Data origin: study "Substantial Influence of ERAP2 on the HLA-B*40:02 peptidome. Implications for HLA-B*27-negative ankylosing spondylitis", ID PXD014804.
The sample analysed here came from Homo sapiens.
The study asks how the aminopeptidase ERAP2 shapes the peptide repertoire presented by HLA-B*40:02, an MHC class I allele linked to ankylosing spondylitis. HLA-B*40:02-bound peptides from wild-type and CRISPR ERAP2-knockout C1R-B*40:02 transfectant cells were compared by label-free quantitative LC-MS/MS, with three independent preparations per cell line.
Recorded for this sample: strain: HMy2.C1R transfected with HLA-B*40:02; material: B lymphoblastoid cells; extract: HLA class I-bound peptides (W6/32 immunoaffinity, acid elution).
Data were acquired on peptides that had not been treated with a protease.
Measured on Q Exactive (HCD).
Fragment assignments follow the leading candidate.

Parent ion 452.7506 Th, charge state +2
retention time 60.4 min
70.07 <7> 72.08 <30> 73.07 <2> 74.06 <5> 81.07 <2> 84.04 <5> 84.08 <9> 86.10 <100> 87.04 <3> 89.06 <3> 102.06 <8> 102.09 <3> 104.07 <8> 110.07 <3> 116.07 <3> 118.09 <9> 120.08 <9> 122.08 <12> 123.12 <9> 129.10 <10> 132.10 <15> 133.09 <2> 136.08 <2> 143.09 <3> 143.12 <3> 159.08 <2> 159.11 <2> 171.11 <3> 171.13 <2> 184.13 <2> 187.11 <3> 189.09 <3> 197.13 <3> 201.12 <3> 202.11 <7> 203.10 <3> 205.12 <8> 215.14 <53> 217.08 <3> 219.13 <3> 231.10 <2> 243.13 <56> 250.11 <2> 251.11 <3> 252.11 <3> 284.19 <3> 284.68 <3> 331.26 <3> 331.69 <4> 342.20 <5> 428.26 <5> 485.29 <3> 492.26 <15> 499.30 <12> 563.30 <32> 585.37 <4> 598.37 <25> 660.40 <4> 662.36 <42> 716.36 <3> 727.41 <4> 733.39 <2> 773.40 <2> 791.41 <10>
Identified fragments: y1 +L = 132.10, y4 +GRM[+15.9949] = 492.26, y5 +A = 563.30, y6 +V = 662.36, y6++ = 331.69, y7 +E = 791.41, b2 +LE = 243.13, b3 +V = 342.20, b7 = 773.40, y4-CH4SO = 428.26, y5-CH4SO = 499.30, y6-CH4SO = 598.37, y7-CH4SO = 727.41, a2 = 215.14, internal-VA-CO = 143.12, internal-VA = 171.11, imm V = 72.08, imm E-H2O = 84.04, imm L/I = 86.10, imm E = 102.06
Match: LEVAGRM[+15.9949]L
Match confidence: firm, 99%
Modified residues: oxidation on M7; Chemical formula: C38H69N11O12S; Calculated mass: 903.4848 Da; Precursor mass error: +2.1 ppm; Protein: Ubiquitin-like FUBI-ribosomal protein eS30 fusion protein (FAU, P62861); Protein's organism: Homo sapiens; Neutral mass: 903.487 Da; Stretches of unproven order: G5-M7